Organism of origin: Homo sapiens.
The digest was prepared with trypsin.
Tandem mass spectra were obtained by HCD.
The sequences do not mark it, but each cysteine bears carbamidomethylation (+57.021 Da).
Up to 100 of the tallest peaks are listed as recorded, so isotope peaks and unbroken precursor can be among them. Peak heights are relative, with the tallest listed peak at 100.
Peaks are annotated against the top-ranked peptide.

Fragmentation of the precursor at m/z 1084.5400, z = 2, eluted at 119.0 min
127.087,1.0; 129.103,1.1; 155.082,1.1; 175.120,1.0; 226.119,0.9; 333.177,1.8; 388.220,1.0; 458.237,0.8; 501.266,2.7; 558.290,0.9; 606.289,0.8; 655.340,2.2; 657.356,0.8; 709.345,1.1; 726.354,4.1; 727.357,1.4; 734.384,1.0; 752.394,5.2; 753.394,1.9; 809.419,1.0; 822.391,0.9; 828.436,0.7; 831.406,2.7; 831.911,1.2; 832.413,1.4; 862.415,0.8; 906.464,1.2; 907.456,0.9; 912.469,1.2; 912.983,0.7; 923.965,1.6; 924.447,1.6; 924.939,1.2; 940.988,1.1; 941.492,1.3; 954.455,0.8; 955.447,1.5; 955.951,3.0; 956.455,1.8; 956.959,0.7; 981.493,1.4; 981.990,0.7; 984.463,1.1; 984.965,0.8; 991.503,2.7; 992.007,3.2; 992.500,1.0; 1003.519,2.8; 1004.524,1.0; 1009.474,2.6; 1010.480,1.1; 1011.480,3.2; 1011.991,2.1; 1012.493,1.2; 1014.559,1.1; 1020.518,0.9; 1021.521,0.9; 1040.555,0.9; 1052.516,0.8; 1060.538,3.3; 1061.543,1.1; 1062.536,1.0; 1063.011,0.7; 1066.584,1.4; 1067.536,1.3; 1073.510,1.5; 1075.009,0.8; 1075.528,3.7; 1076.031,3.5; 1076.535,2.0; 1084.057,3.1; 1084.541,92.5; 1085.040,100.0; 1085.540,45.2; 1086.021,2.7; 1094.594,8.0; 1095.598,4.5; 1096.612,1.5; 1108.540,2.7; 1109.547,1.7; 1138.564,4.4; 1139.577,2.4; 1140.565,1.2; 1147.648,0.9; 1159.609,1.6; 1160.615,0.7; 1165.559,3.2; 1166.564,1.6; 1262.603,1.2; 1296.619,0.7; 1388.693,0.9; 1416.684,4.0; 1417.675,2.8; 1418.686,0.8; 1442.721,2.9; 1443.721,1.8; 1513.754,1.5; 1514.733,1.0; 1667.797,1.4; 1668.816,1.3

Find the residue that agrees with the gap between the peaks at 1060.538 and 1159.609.
The two peaks differ by 99.071; this matches valine (V), residue mass 99.068.

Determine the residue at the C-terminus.
Lysine, symbol K.

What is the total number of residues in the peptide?
Residue count: 24.

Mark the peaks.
[(333.177, "y3 +GEK"), (501.266, "y5 +PA"), (558.290, "y6 +G"), (655.340, "y7 +P"), (752.394, "y8 +P"), (809.419, "y9 +G"), (906.464, "y10 +P"), (1003.519, "y11 +P"), (1060.538, "y12 +G"), (1159.609, "y13 +V"), (1442.721, "y16 +PGE"), (828.436, "y18++ +GR"), (912.469, "y20++ +PA"), (940.988, "y21++ +G"), (991.503, "y22++ +T"), (726.354, "b8"), (1009.474, "b11 +PGE"), (1108.540, "b12 +V"), (1165.559, "b13 +G"), (1262.603, "b14 +P"), (1416.684, "b16 +PG"), (1513.754, "b17 +P"), (1667.797, "b19 +PG"), (1011.480, "b23++"), (129.103, "y1-H2O"), (734.384, "y8-H2O"), (862.415, "b10-H2O"), (1388.693, "a16"), (1075.528, "prec-H2O++"), (1084.541, "prec++"), (127.087, "internal GP-CO"), (155.082, "internal GP"), (226.119, "internal GPA"), (727.357, "b8 isotope"), (753.394, "y8 isotope"), (941.492, "y21++ isotope"), (992.007, "y22++ isotope"), (992.500, "y22++ 2nd isotope"), (1004.524, "y11 isotope"), (1010.480, "b11 isotope"), (1061.543, "y12 isotope"), (1076.031, "prec-H2O++ isotope"), (1076.535, "prec-H2O++ 2nd isotope"), (1085.040, "prec++ isotope"), (1085.540, "prec++ 2nd isotope"), (1109.547, "b12 isotope"), (1160.615, "y13 isotope"), (1166.564, "b13 isotope"), (1417.675, "b16 isotope"), (1418.686, "b16 2nd isotope"), (1443.721, "y16 isotope")]

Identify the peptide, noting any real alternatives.
  GETGPAGRPGEVGPPGPPGPAGEK	99%

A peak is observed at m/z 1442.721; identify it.
The annotation at m/z 1442.721 is y16, which stands for the last 16 residues (PGEVGPPGPPGPAGEK), charge 1+.

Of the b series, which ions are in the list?
b8, b11, b12, b13, b14, b16, b17, b19 and b23.